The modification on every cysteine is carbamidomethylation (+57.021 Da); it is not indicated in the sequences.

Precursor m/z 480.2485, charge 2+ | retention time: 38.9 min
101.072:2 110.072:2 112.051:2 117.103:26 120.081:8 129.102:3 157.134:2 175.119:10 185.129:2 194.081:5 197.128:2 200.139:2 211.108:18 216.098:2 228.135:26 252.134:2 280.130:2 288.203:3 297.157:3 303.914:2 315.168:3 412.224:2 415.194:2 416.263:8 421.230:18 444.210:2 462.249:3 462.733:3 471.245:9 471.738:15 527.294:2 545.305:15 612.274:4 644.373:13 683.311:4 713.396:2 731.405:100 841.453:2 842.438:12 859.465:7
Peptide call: EEREQIR, 70%
Identified fragments:
mz,ion
175.119,y1 +R
288.203,y2 +I
416.263,y3 +Q
545.305,y4 +E
415.194,b3 +EER
527.294,y4-H2O
471.245,precursor-H2O²⁺
471.738,precursor-NH3²⁺
101.072,imm(Q)

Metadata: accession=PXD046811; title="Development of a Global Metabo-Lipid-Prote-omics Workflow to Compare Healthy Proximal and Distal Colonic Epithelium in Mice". Sample origin: Mus musculus. Digested with trypsin. Instrument = Q Exactive HF-X; fragmentation = HCD.